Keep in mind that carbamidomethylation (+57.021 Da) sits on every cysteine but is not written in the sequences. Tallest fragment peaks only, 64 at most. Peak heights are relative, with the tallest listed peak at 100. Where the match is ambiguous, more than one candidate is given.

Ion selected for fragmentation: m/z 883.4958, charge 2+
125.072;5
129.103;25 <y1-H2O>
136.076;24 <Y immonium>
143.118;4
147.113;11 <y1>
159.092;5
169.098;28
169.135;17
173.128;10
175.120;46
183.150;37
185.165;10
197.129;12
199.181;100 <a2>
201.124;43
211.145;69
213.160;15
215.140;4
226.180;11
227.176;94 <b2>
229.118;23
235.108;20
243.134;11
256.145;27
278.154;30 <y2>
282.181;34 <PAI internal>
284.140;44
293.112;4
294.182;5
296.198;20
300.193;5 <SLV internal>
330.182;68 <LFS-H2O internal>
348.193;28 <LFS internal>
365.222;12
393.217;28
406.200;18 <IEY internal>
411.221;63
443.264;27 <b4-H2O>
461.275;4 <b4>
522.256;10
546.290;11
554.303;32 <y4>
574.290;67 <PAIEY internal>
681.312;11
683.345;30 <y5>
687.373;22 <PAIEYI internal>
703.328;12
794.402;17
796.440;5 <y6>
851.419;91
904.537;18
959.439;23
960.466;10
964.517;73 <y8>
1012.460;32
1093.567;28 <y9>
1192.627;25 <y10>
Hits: {"LLFSLVEPAIEYIMK": "very strong, 99%"}
Modified residues: none
Calculated mass: 1764.9736 Da
Bonds covered: 10 of 14
Measured neutral mass: 1764.977 Da

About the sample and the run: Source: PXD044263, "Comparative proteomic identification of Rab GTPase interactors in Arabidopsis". Biological source: Arabidopsis thaliana. Experimental condition: strain: Col-0; material: roots; treatment: naphthyl acetic acid; dose: 5 µM; time: 3 days after treatment (17 days growth); medium: 0.3x Murashige and Skoog, 1% sucrose, liquid; extract: anti-GFP co-immunoprecipitation of crosslinked microsomes. The proteins had been digested by trypsin. The mass spectrometer used for acquisition was Q Exactive.